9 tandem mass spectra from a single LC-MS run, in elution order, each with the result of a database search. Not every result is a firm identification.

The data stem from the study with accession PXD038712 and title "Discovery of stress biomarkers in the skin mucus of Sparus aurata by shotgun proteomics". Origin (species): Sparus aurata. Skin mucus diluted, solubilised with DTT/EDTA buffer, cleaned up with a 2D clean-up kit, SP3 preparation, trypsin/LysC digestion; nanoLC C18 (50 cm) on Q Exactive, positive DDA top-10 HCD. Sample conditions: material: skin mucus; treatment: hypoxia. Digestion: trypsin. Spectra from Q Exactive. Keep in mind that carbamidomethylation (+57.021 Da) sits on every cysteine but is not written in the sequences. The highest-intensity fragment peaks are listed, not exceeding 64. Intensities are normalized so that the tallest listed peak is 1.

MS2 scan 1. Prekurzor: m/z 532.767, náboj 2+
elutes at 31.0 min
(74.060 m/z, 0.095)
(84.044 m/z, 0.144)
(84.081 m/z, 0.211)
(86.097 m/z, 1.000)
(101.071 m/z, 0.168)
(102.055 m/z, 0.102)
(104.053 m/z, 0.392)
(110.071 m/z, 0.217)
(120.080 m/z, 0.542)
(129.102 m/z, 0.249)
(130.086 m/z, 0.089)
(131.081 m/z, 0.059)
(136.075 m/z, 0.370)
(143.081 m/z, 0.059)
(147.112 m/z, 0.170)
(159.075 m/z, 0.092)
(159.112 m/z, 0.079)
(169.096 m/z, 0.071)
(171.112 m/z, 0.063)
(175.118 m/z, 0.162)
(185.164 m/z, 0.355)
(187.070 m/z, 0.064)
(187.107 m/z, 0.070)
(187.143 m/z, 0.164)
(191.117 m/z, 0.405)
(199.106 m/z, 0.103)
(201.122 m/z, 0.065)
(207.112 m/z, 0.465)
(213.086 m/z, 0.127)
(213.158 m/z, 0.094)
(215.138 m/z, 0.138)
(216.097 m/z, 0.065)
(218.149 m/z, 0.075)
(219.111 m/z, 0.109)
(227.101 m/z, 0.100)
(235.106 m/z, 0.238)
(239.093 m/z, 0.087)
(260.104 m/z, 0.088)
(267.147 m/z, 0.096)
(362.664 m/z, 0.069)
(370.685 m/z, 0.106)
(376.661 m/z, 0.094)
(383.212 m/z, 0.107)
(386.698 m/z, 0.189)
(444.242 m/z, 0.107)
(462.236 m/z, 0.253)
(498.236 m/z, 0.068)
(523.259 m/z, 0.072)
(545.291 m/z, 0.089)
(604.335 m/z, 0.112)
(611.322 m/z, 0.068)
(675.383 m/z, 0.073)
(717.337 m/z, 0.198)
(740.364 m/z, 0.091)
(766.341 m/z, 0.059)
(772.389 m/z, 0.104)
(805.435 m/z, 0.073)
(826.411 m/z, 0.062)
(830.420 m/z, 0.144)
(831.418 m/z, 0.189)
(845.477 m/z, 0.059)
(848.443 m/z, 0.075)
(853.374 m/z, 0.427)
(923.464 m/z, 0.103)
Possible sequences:
1) AYLGDTPEAK [0.99]
Protein: GRB10 interacting GYF protein 2 (GIGYF2, A0A671Z0I3) | Location: 1241-1250
Peak annotations:
| m/z | ion |
|---|---|
| 74.060 | Imm-T |
| 84.044 | Imm-E-H2O |
| 84.081 | Imm-K-NH3 |
| 86.097 | Imm-L/I |
| 102.055 | Imm-E |
| 129.102 | y(1)-H2O |
| 130.086 | y(1)-NH3 |
| 136.075 | Imm-Y |
| 147.112 | y(1) |
| 201.122 | y(2)-NH3 |
| 207.112 | a(2) |
| 218.149 | y(2) |
| 235.106 | b(2) |
| 444.242 | y(4) |
| 545.291 | y(5) |
| 717.337 | y(7) |
| 830.420 | y(8) |

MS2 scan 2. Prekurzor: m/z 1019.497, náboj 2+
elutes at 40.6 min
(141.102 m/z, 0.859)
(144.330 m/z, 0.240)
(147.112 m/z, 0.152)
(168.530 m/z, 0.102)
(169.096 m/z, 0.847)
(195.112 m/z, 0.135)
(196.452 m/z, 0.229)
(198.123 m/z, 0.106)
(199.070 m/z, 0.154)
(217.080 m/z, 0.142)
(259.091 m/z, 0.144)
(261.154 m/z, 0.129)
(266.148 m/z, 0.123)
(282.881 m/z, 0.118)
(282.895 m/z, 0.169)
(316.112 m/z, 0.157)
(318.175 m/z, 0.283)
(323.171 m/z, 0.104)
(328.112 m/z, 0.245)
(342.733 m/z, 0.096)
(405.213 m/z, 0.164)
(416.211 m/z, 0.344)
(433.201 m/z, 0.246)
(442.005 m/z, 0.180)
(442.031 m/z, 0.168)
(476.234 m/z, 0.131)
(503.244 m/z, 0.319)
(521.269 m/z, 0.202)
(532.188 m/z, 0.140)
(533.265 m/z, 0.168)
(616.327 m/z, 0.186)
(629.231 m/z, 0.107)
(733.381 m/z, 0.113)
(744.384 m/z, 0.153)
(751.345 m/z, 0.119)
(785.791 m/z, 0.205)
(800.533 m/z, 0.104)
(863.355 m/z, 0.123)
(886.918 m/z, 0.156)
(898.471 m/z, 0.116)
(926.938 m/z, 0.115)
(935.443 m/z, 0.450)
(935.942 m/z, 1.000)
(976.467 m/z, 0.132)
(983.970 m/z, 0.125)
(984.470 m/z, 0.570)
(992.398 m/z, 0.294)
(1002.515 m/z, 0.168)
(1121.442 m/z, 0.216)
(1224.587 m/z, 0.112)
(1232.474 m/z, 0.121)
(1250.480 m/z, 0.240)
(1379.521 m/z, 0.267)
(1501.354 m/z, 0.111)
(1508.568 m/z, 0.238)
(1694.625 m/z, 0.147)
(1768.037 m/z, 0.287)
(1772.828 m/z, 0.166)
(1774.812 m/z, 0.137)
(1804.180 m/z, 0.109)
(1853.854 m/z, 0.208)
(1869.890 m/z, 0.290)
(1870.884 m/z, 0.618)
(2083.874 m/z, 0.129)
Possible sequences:
1) APPPQTNQEEVNSITNGNK [0.90]
Protein: SUMO-activating enzyme subunit 2 (UBA2, A0A671UV40) | Location: 570-588
Peak annotations:
| m/z | ion |
|---|---|
| 141.102 | a(2) |
| 147.112 | y(1) |
| 169.096 | b(2) |
| 261.154 | y(2) |
| 266.148 | b(3) |
| 318.175 | y(3) |
| 323.171 | int PPQ |
| 416.211 | int NSIT |
| 521.269 | int PPPQT |
| 533.265 | y(5) |
| 733.381 | y(7) |
| 886.918 | y(16)^2+ |
| 926.938 | y(17)-NH3^2+ |
| 935.443 | y(17)^2+ |
| 935.942 | y(17)^2+ 13C |
| 983.970 | y(18)^2+ |
| 1772.828 | y(16) |
| 1869.890 | y(17) |
| 1870.884 | y(17) 13C |
Likely also present: DTEGEEEEEEEEEAEEK/2 at m/z 1020.38, with b(2) 217.080, y(4) 476.234, b(5) 532.188, y(7) 863.355, y(8) 992.398, y(9) 1121.442, y(10) 1250.480, y(11) 1379.521, y(12) 1508.568, y(14) 1694.625

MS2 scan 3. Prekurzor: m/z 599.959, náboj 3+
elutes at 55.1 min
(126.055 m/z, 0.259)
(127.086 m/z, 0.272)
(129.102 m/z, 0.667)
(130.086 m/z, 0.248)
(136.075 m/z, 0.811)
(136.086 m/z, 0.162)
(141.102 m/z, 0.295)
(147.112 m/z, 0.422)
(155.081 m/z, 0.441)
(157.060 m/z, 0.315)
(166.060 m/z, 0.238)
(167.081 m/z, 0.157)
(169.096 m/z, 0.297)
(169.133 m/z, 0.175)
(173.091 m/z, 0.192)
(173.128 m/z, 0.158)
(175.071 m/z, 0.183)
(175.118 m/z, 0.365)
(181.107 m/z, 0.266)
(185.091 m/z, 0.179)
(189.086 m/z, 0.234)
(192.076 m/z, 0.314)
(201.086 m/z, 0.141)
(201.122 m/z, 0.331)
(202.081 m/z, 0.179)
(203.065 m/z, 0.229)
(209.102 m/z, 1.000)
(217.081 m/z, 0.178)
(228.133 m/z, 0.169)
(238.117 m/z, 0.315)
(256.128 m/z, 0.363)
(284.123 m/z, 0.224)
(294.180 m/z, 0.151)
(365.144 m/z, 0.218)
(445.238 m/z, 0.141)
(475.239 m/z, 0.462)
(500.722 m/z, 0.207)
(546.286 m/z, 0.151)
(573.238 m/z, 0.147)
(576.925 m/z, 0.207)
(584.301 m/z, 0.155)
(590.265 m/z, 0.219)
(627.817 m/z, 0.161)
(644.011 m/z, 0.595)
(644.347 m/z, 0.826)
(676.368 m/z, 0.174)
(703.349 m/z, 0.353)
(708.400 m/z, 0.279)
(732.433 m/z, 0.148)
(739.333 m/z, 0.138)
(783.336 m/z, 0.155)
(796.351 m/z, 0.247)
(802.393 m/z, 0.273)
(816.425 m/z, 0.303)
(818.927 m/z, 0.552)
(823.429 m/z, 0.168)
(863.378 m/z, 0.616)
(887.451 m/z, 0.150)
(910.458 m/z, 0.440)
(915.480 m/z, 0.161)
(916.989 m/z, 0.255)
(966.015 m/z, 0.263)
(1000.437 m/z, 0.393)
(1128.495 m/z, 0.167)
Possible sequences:
1) SDLNNSGSLSDYELRK [0.90]
Protein: Calpain-1 catalytic subunit-like (LOC115594561, A0A671TZG3) | Location: 636-651
Peak annotations:
| m/z | ion |
|---|---|
| 129.102 | y(1)-H2O |
| 130.086 | y(1)-NH3 |
| 136.075 | Imm-Y |
| 147.112 | y(1) |
| 175.071 | a(2) |
| 203.065 | b(2) |
| 584.301 | y(10)^2+ |
| 627.817 | y(11)^2+ |
| 708.400 | y(5) |
| 823.429 | y(6) |
| 910.458 | y(7) |
Likely also present: AHNSYVQHCIDWNR/3 at m/z 600.60, with y(1) 175.118, b(2) 209.102, y(3) 475.239, b(5) 573.238, y(4) 590.265, y(5) 703.349, y(6) 863.378, y(7) 1000.437, y(8) 1128.495

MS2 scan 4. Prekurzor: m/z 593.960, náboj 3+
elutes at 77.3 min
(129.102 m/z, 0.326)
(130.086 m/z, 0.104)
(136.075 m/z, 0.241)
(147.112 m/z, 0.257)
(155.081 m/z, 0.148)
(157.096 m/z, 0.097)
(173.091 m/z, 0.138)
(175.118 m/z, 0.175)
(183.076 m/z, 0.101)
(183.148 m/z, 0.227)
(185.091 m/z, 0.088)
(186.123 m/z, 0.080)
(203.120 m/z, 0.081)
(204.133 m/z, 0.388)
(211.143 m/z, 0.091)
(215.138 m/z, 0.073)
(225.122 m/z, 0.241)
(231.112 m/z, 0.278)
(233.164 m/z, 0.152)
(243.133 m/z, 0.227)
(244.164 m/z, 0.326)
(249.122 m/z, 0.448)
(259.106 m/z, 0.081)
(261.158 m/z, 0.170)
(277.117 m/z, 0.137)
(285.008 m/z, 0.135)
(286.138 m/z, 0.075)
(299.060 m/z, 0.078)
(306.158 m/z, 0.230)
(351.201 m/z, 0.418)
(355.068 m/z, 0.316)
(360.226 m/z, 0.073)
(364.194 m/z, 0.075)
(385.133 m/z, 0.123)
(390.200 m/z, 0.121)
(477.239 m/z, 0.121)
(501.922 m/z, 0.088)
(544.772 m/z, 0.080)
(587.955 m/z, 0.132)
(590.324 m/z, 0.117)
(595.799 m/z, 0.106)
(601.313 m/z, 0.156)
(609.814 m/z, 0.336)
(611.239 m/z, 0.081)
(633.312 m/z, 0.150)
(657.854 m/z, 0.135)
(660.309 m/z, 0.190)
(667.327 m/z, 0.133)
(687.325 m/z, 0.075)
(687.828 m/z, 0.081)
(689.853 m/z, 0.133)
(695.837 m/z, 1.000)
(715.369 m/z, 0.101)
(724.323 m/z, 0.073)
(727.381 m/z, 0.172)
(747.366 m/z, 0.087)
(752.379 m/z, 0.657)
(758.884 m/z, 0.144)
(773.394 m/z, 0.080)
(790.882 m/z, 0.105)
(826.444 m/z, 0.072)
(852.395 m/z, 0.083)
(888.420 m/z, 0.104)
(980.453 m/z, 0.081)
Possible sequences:
1) EFLGDLQRKEEEMR [0.90]
Protein: Septin (SEPTIN8, A0A671YAC4) | Location: 332-345
Peak annotations:
| m/z | ion |
|---|---|
| 175.118 | y(1) |
| 249.122 | a(2) |
| 259.106 | b(2)-H2O |
| 277.117 | b(2) |
| 286.138 | int LGD |
| 306.158 | y(2) |
| 390.200 | b(3) |
| 501.922 | y(12)^3+ |
| 587.955 | precursor-H2O^3+ |
| 609.814 | y(9)^2+ |
| 667.327 | y(10)^2+ |
| 687.325 | y(11)-NH3^2+ |
| 687.828 | y(11)-NH3^2+ 13C |
| 695.837 | y(11)^2+ |
| 752.379 | y(12)^2+ |

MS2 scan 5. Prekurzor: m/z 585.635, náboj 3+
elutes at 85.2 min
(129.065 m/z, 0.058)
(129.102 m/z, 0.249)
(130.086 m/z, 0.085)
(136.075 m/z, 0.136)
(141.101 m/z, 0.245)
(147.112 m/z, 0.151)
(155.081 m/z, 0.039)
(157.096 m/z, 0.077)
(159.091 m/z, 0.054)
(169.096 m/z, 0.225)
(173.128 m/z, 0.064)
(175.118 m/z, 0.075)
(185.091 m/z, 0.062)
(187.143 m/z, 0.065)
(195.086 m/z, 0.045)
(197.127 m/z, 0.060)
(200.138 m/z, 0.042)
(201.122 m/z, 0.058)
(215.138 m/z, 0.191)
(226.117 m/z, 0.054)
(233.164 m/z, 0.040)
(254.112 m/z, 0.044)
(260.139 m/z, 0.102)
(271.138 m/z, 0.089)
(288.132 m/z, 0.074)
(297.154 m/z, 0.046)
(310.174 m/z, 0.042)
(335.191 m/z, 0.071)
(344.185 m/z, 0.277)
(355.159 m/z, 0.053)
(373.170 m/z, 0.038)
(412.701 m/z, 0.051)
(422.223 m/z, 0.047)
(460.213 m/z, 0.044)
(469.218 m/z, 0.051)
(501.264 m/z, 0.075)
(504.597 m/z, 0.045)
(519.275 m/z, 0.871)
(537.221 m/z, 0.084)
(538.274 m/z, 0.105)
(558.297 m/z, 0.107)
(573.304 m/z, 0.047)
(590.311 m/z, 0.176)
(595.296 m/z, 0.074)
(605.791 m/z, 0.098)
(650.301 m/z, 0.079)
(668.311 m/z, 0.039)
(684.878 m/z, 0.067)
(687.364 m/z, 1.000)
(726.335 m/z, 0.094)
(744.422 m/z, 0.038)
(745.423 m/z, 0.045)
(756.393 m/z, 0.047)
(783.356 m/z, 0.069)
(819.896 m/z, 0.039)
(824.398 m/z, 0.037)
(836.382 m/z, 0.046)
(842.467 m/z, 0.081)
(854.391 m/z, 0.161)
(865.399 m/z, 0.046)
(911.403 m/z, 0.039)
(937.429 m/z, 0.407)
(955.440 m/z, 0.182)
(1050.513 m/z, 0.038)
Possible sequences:
1) TWLHGMGATIPAPSSTK [0.99]
Protein: ST13 Hsp70 interacting protein (st13, A0A671VZB6) | Location: 33-49
Peak annotations:
| m/z | ion |
|---|---|
| 129.065 | int GA |
| 129.102 | y(1)-H2O |
| 130.086 | y(1)-NH3 |
| 141.101 | int PA-CO |
| 147.112 | y(1) |
| 157.096 | int PS-CO |
| 159.091 | Imm-W |
| 169.096 | int PA |
| 185.091 | int PS |
| 187.143 | int TI-CO |
| 195.086 | int HG |
| 197.127 | int TI-H2O |
| 215.138 | int TI |
| 260.139 | y(5)^2+ |
| 288.132 | b(2) |
| 335.191 | y(3) |
| 344.185 | y(7)^2+ |
| 373.170 | int PSST |
| 422.223 | y(4) |
| 469.218 | b(9)-H2O^2+ |
| 501.264 | y(5)-H2O |
| 519.275 | y(5) |
| 538.274 | b(4) |
| 590.311 | y(6) |
| 595.296 | b(5) |
| 687.364 | y(7) |
| 726.335 | b(6) |
| 783.356 | b(7) |
| 836.382 | b(8)-H2O |
| 854.391 | b(8) |
| 937.429 | b(9)-H2O |
| 955.440 | b(9) |
| 1050.513 | b(10)-H2O |

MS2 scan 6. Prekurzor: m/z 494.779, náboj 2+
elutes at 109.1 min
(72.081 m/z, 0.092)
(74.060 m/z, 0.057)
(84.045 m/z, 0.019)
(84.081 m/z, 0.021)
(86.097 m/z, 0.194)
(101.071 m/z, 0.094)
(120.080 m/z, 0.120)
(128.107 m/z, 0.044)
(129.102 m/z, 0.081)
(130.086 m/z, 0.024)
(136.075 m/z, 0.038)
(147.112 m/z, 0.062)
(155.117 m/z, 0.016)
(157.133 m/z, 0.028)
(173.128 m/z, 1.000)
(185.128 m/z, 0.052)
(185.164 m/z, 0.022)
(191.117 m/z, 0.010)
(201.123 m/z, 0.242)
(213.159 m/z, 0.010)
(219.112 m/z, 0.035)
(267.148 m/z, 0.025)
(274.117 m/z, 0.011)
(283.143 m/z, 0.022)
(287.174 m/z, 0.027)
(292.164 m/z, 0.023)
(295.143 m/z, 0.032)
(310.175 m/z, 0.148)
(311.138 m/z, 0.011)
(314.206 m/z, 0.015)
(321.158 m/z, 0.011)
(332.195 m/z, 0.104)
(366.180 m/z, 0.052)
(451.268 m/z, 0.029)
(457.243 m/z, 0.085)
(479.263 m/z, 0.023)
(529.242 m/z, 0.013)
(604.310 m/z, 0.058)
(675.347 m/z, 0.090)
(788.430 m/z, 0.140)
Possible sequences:
1) ISHYIVEK [0.65]
2) something else [0.35]
Peak annotations:
| m/z | ion |
|---|---|
| 72.081 | Imm-V |
| 84.045 | Imm-E-H2O |
| 84.081 | Imm-K-NH3 |
| 86.097 | Imm-L/I |
| 129.102 | y(1)-H2O |
| 130.086 | y(1)-NH3 |
| 136.075 | Imm-Y |
| 147.112 | y(1) |
| 173.128 | a(2) |
| 185.164 | int IV-CO |
| 201.123 | b(2) |
| 213.159 | int IV |
| 788.430 | y(6) |

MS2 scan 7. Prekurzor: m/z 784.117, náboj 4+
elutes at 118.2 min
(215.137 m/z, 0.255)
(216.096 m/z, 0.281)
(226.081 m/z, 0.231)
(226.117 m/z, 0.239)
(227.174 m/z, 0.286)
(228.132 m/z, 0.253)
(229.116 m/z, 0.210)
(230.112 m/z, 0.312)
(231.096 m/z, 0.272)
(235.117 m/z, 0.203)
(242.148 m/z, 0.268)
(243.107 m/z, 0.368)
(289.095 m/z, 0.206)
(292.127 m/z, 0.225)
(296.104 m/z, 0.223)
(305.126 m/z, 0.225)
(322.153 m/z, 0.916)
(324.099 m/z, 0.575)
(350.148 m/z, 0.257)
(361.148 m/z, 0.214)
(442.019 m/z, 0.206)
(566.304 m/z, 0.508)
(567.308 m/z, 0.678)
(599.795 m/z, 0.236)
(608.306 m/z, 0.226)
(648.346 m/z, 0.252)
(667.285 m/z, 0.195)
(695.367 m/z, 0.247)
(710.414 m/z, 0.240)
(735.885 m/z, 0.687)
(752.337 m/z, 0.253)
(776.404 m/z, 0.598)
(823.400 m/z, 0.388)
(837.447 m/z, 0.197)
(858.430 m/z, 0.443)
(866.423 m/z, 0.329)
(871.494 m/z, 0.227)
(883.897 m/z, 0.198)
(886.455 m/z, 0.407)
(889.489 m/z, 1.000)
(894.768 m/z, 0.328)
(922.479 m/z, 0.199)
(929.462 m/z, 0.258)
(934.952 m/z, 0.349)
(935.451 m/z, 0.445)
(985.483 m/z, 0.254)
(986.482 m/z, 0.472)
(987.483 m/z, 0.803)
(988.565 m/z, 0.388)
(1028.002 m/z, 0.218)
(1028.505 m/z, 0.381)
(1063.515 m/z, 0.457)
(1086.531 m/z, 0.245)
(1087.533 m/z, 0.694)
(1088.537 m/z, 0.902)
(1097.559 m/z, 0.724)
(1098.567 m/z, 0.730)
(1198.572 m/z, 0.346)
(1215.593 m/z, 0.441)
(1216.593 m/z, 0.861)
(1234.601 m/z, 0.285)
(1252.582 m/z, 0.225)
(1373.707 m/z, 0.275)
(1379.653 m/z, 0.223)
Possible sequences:
1) YCQSQGGNLASVHSFDEQHVIQTMIQR [0.90]
Protein: Galactose-specific lectin nattectin-like (LOC115589123, A0A671TQG2) | Location: 71-97
Peak annotations:
| m/z | ion |
|---|---|
| 243.107 | int QGG |
| 296.104 | a(2) |
| 324.099 | b(2) |
| 648.346 | y(5) |
| 776.404 | y(6) |
| 866.423 | y(14)^2+ |
| 889.489 | y(7) |
| 894.768 | y(24)^3+ |
| 934.952 | y(15)^2+ |
| 935.451 | y(15)^2+ 13C |
| 1028.002 | y(17)^2+ |
| 1028.505 | y(17)^2+ 13C |
| 1063.515 | y(18)^2+ |

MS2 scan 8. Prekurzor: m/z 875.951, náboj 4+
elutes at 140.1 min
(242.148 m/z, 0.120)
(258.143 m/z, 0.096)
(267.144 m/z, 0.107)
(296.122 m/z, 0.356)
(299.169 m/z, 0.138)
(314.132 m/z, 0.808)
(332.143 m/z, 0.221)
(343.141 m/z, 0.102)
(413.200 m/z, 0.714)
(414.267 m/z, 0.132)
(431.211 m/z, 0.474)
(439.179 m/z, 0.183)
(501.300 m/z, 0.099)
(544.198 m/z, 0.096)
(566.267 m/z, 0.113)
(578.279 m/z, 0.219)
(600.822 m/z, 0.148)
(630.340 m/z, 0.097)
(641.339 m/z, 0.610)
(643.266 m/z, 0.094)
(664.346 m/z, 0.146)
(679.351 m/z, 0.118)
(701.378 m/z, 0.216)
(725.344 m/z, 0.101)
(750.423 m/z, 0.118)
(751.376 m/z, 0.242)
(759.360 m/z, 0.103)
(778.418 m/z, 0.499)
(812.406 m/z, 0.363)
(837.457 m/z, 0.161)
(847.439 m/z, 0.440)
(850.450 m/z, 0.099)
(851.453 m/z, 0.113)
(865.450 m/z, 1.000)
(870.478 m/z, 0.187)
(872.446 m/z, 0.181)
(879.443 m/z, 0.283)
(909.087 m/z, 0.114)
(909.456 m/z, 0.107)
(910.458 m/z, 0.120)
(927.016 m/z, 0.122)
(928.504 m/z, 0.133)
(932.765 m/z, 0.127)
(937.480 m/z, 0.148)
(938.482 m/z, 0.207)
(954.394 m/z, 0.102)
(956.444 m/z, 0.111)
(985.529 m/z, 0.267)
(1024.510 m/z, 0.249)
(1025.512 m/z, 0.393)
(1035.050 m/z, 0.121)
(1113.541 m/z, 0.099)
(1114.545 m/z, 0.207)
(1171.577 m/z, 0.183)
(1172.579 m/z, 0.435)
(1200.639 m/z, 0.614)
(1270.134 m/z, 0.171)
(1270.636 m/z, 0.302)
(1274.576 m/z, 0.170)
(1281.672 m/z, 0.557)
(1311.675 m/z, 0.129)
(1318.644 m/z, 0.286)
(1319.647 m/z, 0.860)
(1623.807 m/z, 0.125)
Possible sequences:
1) FFRDIVSPPEDESELGLQLQPTDKLEELQK [0.90]
Protein: DNA helicase (XRCC6, A0A671TZ73) | Location: 237-266
Peak annotations:
| m/z | ion |
|---|---|
| 258.143 | y(2)-NH3 |
| 267.144 | a(2) |
| 296.122 | int PTD-H2O |
| 299.169 | int GLQ |
| 314.132 | int PTD |
| 439.179 | int PPED |
| 566.267 | b(4) |
| 600.822 | y(10)^2+ |
| 679.351 | b(5) |
| 750.423 | a(6) |
| 778.418 | b(6) |
| 837.457 | a(7) |
| 847.439 | b(7)-H2O |
| 865.450 | b(7) |
| 870.478 | y(15)^2+ |
| 879.443 | y(23)^3+ |
| 927.016 | y(16)^2+ |
| 1035.050 | y(18)^2+ |
| 1171.577 | b(10)-NH3 |
| 1200.639 | y(10) |
| 1270.134 | y(22)^2+ |
| 1270.636 | y(22)^2+ 13C |
| 1311.675 | y(11)-NH3 |

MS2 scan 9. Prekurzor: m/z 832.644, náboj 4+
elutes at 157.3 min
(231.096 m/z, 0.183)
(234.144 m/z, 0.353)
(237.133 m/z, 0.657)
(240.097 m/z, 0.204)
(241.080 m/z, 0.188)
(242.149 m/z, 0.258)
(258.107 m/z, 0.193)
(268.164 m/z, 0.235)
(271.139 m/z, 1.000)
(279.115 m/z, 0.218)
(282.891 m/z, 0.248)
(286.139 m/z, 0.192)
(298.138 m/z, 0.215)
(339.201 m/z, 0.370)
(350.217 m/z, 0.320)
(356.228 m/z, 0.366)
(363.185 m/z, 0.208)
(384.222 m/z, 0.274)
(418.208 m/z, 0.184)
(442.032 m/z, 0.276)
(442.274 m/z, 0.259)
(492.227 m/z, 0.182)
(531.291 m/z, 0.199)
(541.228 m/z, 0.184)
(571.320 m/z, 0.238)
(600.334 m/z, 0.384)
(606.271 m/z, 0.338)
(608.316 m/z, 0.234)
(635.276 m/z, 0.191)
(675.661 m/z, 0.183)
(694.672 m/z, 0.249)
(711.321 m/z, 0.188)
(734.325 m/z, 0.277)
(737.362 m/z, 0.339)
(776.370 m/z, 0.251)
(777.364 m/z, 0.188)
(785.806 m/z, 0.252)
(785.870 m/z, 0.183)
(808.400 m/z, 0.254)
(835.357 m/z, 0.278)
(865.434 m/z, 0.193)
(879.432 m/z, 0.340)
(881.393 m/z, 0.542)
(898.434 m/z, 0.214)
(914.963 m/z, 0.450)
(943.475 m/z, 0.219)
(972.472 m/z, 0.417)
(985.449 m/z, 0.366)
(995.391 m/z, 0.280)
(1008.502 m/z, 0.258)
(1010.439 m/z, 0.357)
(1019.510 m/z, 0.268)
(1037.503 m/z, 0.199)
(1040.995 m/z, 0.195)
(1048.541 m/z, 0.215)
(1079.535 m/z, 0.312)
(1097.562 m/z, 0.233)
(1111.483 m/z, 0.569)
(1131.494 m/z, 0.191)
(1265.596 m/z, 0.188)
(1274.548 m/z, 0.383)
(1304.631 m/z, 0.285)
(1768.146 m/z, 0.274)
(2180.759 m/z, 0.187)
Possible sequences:
1) GAAAIFMMQLDDHLGGSPIQYTEFQNEESK [0.90]
Protein: Scinderin like a (scinla, A0A671V506) | Location: 71-100
Peak annotations:
| m/z | ion |
|---|---|
| 234.144 | y(2) |
| 271.139 | b(4) |
| 339.201 | int PIQ |
| 356.228 | a(5) |
| 363.185 | y(3) |
| 384.222 | b(5) |
| 492.227 | y(4) |
| 531.291 | b(6) |
| 541.228 | int YTEF |
| 606.271 | y(5) |
| 734.325 | y(6) |
| 777.364 | b(15)-H2O^2+ |
| 881.393 | y(7) |
| 1010.439 | y(8) |
| 1111.483 | y(9) |
| 1274.548 | y(10) |